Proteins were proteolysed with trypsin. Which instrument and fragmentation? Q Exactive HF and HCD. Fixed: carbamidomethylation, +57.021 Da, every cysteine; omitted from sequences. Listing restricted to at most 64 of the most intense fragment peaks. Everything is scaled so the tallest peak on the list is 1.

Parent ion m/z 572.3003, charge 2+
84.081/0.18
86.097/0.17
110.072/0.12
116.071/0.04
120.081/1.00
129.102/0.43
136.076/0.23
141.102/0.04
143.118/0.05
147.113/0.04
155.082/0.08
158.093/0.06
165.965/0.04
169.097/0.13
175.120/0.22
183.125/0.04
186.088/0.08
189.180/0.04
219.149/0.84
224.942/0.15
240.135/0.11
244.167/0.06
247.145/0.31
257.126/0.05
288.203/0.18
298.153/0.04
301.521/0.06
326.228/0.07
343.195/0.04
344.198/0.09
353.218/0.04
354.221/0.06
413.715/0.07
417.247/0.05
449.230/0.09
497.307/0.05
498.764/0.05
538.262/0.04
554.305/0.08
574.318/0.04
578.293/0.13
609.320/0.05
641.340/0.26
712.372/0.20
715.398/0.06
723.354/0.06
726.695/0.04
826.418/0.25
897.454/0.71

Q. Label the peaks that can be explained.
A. 175.120 y1 +R, 288.203 y2 +L, 417.247 y3 +E, 554.305 y4 +H, 641.340 y5 +S, 712.372 y6 +A, 826.418 y7 +N, 413.715 y7 2+, 897.454 y8 +A, 449.230 y8 2+, 498.764 y9 2+ +V, 247.145 b2 +FV, 158.093 y1-NH3, 219.149 a2, 186.088 internal AN, 257.126 internal ANA, 86.097 L/I immonium, 110.072 H immonium, 120.081 F immonium

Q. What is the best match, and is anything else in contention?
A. FVANASHELR
ID confidence: 0.99

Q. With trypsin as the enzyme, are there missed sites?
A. Count: 0.

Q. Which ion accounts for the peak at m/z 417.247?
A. The peak at m/z 417.247 belongs to y3, i.e. the last 3 residues (ELR), charge 1+.

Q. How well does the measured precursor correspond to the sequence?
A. Calculated m/z: 572.2989; error: +2.4 ppm.